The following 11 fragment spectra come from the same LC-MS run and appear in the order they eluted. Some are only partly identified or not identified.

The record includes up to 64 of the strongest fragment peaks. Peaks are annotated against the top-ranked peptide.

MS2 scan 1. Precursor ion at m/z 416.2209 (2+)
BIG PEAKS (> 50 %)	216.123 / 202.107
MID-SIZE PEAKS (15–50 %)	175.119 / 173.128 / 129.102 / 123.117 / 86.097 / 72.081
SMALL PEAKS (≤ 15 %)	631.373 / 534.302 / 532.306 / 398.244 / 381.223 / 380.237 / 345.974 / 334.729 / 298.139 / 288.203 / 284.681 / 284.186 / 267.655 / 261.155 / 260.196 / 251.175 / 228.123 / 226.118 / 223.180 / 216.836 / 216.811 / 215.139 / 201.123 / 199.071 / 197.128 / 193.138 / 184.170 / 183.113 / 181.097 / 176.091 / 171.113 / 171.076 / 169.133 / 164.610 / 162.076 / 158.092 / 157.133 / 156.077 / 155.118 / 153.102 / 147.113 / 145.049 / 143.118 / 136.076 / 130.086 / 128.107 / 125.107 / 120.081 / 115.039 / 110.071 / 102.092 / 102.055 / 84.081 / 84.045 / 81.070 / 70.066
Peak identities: no ion series assigned
First choice: unassigned

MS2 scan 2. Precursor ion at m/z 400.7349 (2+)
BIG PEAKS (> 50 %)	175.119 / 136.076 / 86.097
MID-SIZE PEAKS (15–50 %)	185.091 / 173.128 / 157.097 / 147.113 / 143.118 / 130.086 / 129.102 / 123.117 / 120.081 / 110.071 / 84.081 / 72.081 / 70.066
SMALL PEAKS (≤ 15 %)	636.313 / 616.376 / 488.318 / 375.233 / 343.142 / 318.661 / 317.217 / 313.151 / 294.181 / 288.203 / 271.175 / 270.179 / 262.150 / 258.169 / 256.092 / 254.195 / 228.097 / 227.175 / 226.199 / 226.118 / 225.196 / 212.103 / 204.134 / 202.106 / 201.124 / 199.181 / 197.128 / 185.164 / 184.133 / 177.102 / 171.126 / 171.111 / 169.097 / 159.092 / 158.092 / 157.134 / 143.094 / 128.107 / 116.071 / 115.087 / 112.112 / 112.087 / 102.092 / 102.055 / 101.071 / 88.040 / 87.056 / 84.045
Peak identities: 175.12 (y1 +R), 262.15 (y2 +S), 375.23 (y3 +L), 488.32 (y4 +L), 616.38 (y5 +Q), 185.09 (b2 +[+26.0157]-SA), 313.15 (b3 +Q), 158.09 (y1-NH3), 157.10 (a2), 84.05 (immonium Q-NH3), 86.10 (immonium L/I), 101.07 (immonium Q), 112.09 (immonium R-NH3)
First choice: [+26.0157]-SAQLLSR [uncertain, 60%] or something else [uncertain, 40%]

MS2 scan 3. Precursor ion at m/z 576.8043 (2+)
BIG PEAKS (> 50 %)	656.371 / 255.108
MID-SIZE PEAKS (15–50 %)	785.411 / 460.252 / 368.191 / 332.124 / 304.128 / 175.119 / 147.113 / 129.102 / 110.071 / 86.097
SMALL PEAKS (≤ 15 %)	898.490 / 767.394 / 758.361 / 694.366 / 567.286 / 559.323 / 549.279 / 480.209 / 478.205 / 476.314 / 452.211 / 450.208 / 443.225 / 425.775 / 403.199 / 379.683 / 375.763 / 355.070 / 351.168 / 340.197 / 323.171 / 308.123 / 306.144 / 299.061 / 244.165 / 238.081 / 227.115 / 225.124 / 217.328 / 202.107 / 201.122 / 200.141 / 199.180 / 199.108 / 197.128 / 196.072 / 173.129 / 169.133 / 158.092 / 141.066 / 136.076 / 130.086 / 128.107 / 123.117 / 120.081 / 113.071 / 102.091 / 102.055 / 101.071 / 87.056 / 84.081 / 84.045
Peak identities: 175.12 (y1 +R), 460.25 (y4 +PST), 559.32 (y5 +V), 656.37 (y6 +P), 785.41 (y7 +E), 898.49 (y8 +L), 141.07 (b1 +[+26.0157]-N), 255.11 (b2 +N), 368.19 (b3 +L), 158.09 (y1-NH3), 443.23 (y4-NH3), 767.39 (y7-H2O), 238.08 (b2-NH3), 351.17 (b3-NH3), 480.21 (b4-NH3), 113.07 (a1), 227.12 (a2), 340.20 (a3), 169.13 (int(PV-CO)), 197.13 (int(PV)), 84.05 (immonium E-H2O), 86.10 (immonium L/I), 87.06 (immonium N), 102.06 (immonium E)
First choice: [+26.0157]-NNLEPVPSTR [favoured, 75%] or something else [outside chance, 25%]

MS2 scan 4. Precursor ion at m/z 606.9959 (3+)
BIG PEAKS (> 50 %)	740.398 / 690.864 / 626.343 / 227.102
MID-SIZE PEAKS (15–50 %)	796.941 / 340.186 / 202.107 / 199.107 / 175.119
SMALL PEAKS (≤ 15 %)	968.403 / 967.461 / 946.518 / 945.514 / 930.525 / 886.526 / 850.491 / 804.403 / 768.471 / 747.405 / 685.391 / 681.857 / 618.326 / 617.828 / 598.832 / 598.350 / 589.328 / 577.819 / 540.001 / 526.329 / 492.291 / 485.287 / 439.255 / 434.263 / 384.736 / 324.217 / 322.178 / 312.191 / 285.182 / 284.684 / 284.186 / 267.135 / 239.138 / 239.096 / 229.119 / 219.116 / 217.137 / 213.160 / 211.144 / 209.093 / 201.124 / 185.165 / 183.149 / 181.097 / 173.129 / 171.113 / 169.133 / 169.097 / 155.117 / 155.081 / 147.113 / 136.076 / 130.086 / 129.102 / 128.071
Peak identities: 175.12 (y1 +R), 434.26 (y8^2+), 577.82 (y11^2+ +ASE), 626.34 (y12^2+ +P), 690.86 (y13^2+ +E), 740.40 (y14^2+ +V), 796.94 (y15^2+ +L), 227.10 (b2 +[+26.0157]-EA), 340.19 (b3 +L), 439.26 (b4 +V), 850.49 (y8-NH3), 617.83 (y12-NH3^2+), 681.86 (y13-H2O^2+), 209.09 (b2-H2O), 322.18 (b3-H2O), 128.07 (a1), 199.11 (a2), 312.19 (a3), 169.10 (int(PA)), 185.17 (int(LV-CO)), 201.12 (int(VE-CO)), 213.16 (int(LV)), 229.12 (int(VE)), 618.33 (y12-NH3^2+ M+1)
First choice: [+26.0157]-EALVEPASESPRPALAR [outside chance, 35%] or something else [favoured, 65%]

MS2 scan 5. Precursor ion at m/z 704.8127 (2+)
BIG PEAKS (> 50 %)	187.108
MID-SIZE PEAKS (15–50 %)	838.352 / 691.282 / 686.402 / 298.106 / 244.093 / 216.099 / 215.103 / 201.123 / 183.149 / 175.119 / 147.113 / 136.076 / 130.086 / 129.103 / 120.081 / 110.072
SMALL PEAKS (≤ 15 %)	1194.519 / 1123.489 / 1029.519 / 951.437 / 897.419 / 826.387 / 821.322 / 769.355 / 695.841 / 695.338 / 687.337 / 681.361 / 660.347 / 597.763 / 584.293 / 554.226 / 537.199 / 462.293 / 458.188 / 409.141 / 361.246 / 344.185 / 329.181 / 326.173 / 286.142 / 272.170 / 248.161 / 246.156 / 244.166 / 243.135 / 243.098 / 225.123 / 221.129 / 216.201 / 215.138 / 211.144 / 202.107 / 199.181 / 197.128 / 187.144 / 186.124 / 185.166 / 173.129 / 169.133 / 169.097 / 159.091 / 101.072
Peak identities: 147.11 (y1 +K), 298.11 (y2 +C[+47.9847]), 554.23 (y4 +QQ), 691.28 (y5 +H), 838.35 (y6 +F), 951.44 (y7 +I), 1123.49 (y9 +GD), 1194.52 (y10 +A), 597.76 (y10^2+), 215.10 (b2 +DV), 286.14 (b3 +A), 458.19 (b5 +GD), 129.10 (y1-H2O), 130.09 (y1-NH3), 409.14 (y3-NH3), 537.20 (y4-NH3), 821.32 (y6-NH3), 187.11 (a2), 244.09 (int(AGD)), 101.07 (immonium Q), 110.07 (immonium H), 120.08 (immonium F)
First choice: DVAGDIFHQQC[+47.9847]K [probable, 90%]
Precursor mass error: +1.4 ppm
Share of listed intensity explained: 51%
From protein: Glucose-6-phosphate 1-dehydrogenase X (G6pdx, Q00612)

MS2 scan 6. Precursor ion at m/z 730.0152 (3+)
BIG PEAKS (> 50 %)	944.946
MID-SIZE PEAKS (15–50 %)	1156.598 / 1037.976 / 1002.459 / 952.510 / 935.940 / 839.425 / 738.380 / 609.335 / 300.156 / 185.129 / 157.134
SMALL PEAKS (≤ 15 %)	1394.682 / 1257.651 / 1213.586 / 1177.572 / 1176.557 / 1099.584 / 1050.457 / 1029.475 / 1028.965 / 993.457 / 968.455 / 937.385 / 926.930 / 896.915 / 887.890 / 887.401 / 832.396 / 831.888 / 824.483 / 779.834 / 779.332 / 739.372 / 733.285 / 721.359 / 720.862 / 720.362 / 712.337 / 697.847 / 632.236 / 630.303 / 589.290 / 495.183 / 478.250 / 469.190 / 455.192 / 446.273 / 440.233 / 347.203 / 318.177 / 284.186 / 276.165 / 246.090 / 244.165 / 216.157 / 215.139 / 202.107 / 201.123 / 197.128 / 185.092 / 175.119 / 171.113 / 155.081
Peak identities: 175.12 (y1 +R), 276.17 (y2 +T), 347.20 (y3 +A), 446.27 (y4 +V), 609.34 (y5 +Y), 738.38 (y6 +E), 839.43 (y7 +T), 952.51 (y8 +L), 1099.58 (y9 +F), 1156.60 (y10 +G), 1257.65 (y11 +T), 944.95 (y16^2+), 630.30 (y16^3+), 1002.46 (y17^2+ +D), 1037.98 (y18^2+ +A), 185.13 (b2 +IA), 300.16 (b3 +D), 720.36 (y6-H2O), 935.94 (y16-H2O^2+), 993.46 (y17-H2O^2+), 1028.97 (y18-H2O^2+), 157.13 (a2), 171.11 (int(VA)), 197.13 (int(LT-H2O)), 215.14 (int(LT)), 495.18 (int(DPEH[+15.9949])), 733.29 (int(PEH[+15.9949]DHT)), 1029.48 (y18-H2O^2+ M+1)
First choice: IADPEH[+15.9949]DHTGFLTEYVATR [uncertain, 50%] or IADPEHDH[+15.9949]TGFLTEYVATR [outside chance, 20%] or something else [outside chance, 30%]
The site of the modification is ambiguous.

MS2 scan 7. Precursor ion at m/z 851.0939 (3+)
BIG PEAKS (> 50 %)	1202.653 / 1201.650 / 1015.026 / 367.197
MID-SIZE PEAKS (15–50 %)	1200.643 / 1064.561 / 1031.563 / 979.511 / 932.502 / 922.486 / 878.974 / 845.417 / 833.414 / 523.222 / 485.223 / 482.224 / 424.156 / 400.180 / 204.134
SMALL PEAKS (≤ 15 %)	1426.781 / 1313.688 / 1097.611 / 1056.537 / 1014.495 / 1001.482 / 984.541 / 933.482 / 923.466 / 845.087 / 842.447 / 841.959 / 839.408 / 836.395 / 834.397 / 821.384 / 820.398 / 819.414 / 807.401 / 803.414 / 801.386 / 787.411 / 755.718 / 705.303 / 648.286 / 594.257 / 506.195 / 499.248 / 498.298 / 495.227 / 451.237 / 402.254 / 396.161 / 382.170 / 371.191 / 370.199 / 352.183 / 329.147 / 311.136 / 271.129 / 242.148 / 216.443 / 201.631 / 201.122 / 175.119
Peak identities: 175.12 (y1 +R), 402.25 (y3 +AR), 201.63 (y3^2+), 878.97 (y16^2+), 922.49 (y17^2+ +S), 979.51 (y18^2+ +N), 1015.03 (y19^2+ +A), 1064.56 (y20^2+ +V), 424.16 (b4), 523.22 (b5 +V), 594.26 (b6 +A), 1014.50 (y9-NH3), 506.20 (b5-NH3), 396.16 (a4), 495.23 (a5), 845.09 (parent-H2O^3+), 845.42 (parent-NH3^3+), 371.19 (int(SPVS))
First choice: N[+0.9840]GNHVANSPVSIMVVQSEIGDARR [uncertain, 60%] or NGN[+0.9840]HVANSPVSIMVVQSEIGDARR [outside chance, 25%] or something else [outside chance, 15%]
The site of the modification is ambiguous.
From protein: Filamin-B (Flnb, Q80X90)

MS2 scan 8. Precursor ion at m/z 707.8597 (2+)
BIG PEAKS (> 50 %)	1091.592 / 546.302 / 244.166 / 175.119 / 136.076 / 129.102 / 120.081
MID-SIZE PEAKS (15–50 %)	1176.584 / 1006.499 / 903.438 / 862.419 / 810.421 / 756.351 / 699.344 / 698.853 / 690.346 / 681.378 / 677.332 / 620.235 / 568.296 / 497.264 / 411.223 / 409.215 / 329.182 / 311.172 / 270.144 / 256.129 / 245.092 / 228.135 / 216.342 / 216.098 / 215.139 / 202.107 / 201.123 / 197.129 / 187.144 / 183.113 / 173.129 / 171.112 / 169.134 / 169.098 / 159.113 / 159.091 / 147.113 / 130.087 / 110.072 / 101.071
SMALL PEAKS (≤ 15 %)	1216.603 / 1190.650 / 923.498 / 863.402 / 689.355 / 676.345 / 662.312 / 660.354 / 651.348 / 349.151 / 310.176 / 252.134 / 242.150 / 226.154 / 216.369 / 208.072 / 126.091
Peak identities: no ion series assigned
First choice: unknown

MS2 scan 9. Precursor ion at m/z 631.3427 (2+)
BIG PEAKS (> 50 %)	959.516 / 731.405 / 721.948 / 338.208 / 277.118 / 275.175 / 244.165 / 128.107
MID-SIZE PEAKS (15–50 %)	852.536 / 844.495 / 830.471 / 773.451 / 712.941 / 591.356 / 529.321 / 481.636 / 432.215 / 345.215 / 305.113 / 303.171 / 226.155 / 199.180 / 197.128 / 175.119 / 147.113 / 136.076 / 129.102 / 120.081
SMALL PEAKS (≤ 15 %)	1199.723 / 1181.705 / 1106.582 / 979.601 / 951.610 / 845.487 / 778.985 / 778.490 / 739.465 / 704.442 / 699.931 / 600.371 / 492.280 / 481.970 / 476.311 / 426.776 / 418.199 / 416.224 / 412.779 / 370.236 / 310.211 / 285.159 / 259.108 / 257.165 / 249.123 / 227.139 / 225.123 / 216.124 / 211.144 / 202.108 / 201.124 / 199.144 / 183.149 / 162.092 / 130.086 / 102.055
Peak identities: 175.12 (y1 +R), 416.22 (y4 +SGP), 731.41 (y7 +TTL), 830.47 (y8 +V), 959.52 (y9 +E), 1106.58 (y10 +F), 303.17 (b2 +[+42.0106]-LF), 432.22 (b3 +E), 285.16 (b2-H2O), 128.11 (a1), 275.18 (a2), 102.06 (immonium E), 120.08 (immonium F)
First choice: [+42.0106]-LFEVTTLSGPR [favoured, 80%] or something else [outside chance, 20%]

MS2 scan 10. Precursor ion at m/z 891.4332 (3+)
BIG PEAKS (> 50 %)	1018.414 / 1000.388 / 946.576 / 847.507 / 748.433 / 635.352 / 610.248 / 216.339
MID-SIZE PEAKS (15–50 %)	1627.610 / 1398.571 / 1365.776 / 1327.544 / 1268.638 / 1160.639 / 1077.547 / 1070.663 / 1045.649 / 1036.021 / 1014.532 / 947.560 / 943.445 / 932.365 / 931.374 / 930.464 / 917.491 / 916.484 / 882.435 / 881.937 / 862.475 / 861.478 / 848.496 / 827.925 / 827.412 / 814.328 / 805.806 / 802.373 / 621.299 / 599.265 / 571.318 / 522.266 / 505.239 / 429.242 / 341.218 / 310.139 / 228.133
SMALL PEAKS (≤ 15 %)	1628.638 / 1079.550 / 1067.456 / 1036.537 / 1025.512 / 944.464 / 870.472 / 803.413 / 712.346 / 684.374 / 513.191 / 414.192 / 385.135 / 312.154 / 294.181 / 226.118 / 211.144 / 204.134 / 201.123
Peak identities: no ion series assigned
First choice: not identified

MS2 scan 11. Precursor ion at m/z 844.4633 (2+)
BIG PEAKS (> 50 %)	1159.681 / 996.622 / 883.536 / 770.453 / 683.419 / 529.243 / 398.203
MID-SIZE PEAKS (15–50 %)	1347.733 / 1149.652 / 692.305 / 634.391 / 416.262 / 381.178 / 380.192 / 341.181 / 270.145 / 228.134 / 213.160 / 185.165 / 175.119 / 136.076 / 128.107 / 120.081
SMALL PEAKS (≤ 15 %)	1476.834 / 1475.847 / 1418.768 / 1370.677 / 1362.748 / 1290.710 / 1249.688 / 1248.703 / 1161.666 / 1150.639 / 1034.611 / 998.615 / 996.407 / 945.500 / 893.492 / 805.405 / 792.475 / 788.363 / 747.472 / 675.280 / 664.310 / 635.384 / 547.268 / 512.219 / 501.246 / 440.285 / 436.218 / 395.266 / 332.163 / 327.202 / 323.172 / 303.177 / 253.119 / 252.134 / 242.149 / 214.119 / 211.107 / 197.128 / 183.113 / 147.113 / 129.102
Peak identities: 175.12 (y1 +R), 303.18 (y2 +Q), 416.26 (y3 +L), 683.42 (y6 +PAV), 770.45 (y7 +S), 883.54 (y8 +L), 996.62 (y9 +I), 1159.68 (y10 +Y), 1290.71 (y11 +M), 1347.73 (y12 +G), 1418.77 (y13 +A), 270.15 (b2 +[+42.0106]-IN), 341.18 (b3 +A), 398.20 (b4 +G), 529.24 (b5 +M), 692.31 (b6 +Y), 252.13 (b2-H2O), 253.12 (b2-NH3), 323.17 (b3-H2O), 380.19 (b4-H2O), 381.18 (b4-NH3), 512.22 (b5-NH3), 675.28 (b6-NH3), 788.36 (b7-NH3), 128.11 (a1), 242.15 (a2), 501.25 (a5), 664.31 (a6), 185.17 (int(VL-CO)), 213.16 (int(VL)), 136.08 (immonium Y)
First choice: [+42.0106]-INAGMYILSPAVLQR [uncertain, 60%] or something else [uncertain, 40%]

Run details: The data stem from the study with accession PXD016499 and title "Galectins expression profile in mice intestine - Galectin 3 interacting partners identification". The material is from Mus musculus. Sample conditions: strain: C57BL/6; material: jejunum enterocytes. Peptides were produced with trypsin as the protease. The fragmentation method was HCD.